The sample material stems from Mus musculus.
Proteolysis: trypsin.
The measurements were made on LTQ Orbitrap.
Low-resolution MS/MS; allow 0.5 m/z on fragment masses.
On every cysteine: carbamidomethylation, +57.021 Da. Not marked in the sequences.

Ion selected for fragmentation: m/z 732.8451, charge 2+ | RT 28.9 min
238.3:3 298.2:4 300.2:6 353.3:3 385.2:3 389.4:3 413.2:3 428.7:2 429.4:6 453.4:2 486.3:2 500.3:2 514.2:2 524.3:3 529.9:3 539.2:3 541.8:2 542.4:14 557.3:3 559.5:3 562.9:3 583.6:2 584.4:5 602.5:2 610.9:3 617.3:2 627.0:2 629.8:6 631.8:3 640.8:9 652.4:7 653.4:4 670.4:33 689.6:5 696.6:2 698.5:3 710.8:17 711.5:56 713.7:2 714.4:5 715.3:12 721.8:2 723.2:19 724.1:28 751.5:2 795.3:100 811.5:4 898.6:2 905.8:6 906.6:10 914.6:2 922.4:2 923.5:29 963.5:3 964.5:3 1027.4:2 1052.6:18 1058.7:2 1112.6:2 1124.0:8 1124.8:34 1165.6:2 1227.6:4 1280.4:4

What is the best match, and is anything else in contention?
#1 AIDLEQPNCADGR(+6.02) (prob. 99%)

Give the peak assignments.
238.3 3 y2
298.2 4 unassigned
300.2 6 b3
353.3 3 y3
385.2 3 a4
389.4 3 unassigned
413.2 3 b4
428.7 2 unassigned
429.4 6 unassigned
453.4 2 unassigned
486.3 2 unassigned
500.3 2 unassigned
514.2 2 a5
524.3 3 b5-H2O
529.9 3 unassigned
539.2 3 unassigned
541.8 2 unassigned
542.4 14 b5
557.3 3 unassigned
559.5 3 unassigned
562.9 3 unassigned
583.6 2 unassigned
584.4 5 y5
602.5 2 unassigned
610.9 3 unassigned
617.3 2 unassigned
627.0 2 unassigned
629.8 6 unassigned
631.8 3 unassigned
640.8 9 y11++
652.4 7 b6-H2O
653.4 4 unassigned
670.4 33 b6
689.6 5 unassigned
696.6 2 unassigned
698.5 3 y6
710.8 17 unassigned
711.5 56 unassigned
713.7 2 unassigned
714.4 5 unassigned
715.3 12 unassigned
721.8 2 unassigned
723.2 19 unassigned
724.1 28 precursor-H2O++
751.5 2 unassigned
795.3 100 y7
811.5 4 unassigned
898.6 2 unassigned
905.8 6 unassigned
906.6 10 y8-NH3
914.6 2 unassigned
922.4 2 unassigned
923.5 29 y8
963.5 3 unassigned
964.5 3 unassigned
1027.4 2 unassigned
1052.6 18 y9
1058.7 2 unassigned
1112.6 2 b10
1124.0 8 unassigned
1124.8 34 unassigned
1165.6 2 unassigned
1227.6 4 b11
1280.4 4 unassigned

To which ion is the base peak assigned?
m/z 795.3 is assigned as y7, that is, the last 7 residues (PNCADGR), charge 1+.

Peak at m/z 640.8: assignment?
m/z 640.8 is labelled y11++, which refers to the last 11 residues (DLEQPNCADGR), charge 2+.